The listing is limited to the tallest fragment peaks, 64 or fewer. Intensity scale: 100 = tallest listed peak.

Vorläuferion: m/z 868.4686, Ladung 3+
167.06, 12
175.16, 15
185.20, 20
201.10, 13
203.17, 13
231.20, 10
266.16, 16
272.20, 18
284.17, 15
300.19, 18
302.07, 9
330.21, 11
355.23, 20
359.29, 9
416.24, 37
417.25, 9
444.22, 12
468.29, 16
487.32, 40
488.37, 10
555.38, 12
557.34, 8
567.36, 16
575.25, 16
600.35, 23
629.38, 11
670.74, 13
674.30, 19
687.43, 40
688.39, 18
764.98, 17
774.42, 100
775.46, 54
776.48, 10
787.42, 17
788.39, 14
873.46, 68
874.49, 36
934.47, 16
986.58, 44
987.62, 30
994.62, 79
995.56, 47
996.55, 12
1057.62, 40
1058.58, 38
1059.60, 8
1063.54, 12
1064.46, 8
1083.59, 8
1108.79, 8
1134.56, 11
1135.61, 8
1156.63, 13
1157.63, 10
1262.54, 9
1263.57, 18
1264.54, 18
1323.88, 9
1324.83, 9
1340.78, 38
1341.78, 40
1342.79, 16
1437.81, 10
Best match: MVAC[+57.0215]IVLFEAEPSVALVSSLAGALR [firm, 99%]
Monoisotopic mass: 2602.3863 Da; Precursor mass error: -0.9 ppm; Matched intensity: 66%; Cleavages seen: 20 of 24; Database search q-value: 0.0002; Residues whose order the peaks leave open: M1-V2, C4-I5, P12-S13, A23-L24
Fragment ions: y1+ = 175.16; a2+ = 203.17; b2+ = 231.20; b3-H2O+ = 284.17; b3+ = 302.07; y3+ = 359.29; y4+ = 416.24; y4+ isotope = 417.25; b4-H2O+ = 444.22; y5+ = 487.32; y5+ isotope = 488.37; b5+ = 575.25; y6+ = 600.35; y14++ = 670.74; b6+ = 674.30; y7+ = 687.43; y7+ isotope = 688.39; b14-H2O++ = 764.98; y8+ = 774.42; y8+ isotope = 775.46; b7+ = 787.42; y9+ = 873.46; y9+ isotope = 874.49; b8+ = 934.47; y10+ = 986.58; y10+ isotope = 987.62; y11+ = 1057.62; b9+ = 1063.54; b9+ isotope = 1064.46; b10+ = 1134.56; b10+ isotope = 1135.61; y12+ = 1156.63; y12+ isotope = 1157.63; b11+ = 1263.57; b11+ isotope = 1264.54; y14+ = 1340.78; y14+ isotope = 1341.78

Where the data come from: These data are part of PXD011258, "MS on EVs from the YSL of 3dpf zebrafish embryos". The specimen is from Danio rerio. The study characterises extracellular vesicles (exosomes) in zebrafish using CD63-pHluorin as a marker. EVs from cultured zebrafish fibroblasts were profiled first. Then EVs from dissociated 3 dpf embryos expressing CD63-pHluorin in the yolk syncytial layer were enriched by GFP-trap and compared with a background pull-down from non-expressing control embryos. Embryos dissociated with collagenase I; exosomes isolated from supernatant by ultracentrifugation; GFP-trap enrichment; nanoLC C18 100 min gradient on Orbitrap Fusion, HCD with ion trap MS2. The sample: material: extracellular vesicles. Digest: trypsin. Precursors were fragmented using HCD; instrument: LTQ Orbitrap. Fragment tolerance: 0.5 m/z.